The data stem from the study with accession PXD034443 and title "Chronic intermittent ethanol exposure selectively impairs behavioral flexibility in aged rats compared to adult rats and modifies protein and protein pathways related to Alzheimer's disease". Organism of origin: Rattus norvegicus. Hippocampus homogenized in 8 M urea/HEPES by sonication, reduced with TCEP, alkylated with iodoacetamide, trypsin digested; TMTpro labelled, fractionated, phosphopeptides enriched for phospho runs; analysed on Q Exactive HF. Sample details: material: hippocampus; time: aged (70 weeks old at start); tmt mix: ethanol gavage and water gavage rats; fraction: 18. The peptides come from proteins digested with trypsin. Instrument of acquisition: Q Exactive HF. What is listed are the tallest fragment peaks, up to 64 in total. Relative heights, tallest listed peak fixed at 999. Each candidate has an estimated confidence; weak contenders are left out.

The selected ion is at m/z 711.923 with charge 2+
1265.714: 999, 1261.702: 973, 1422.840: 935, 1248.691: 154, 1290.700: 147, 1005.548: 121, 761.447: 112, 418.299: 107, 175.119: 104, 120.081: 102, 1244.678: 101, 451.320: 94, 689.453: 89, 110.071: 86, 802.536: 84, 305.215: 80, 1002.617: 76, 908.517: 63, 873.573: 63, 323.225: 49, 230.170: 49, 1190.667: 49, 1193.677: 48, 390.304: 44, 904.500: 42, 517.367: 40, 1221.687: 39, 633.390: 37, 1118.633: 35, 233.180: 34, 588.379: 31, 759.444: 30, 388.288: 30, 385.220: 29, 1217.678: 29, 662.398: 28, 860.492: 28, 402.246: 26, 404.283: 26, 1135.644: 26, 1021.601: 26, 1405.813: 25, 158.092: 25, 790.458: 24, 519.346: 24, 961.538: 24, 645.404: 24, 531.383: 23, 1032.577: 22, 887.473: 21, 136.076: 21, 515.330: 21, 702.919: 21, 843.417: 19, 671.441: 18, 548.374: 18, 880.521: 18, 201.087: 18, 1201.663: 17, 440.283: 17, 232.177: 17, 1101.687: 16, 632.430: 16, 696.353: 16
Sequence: [+304.2071]-LTNQFLGGLR
Confidence in the match: high
Modifications: a TMTpro tag on the N-terminus; Molecular formula: C58[13C]7H108N16[15N]2O17; Explained intensity: 36%; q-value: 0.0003; Protein: Synaptotagmin-like protein 2 (Sytl2, A0A8I6AM63)
Annotation: imm. F 120.081; y1-NH3 158.092; y1 175.119; whole tag 305.215; y4-NH3 385.220; a1 390.304; y4 402.246; b1 418.299; y5 515.330; b2 519.346; b3 633.390; y6 662.398; precursor-H2O 2+ 702.919; b4 761.447; y7 790.458; a5 880.521; y8-NH3 887.473; y8 904.500; b5 908.517; y9 1005.548; b6 1021.601; b8 1135.644; precursor 1422.840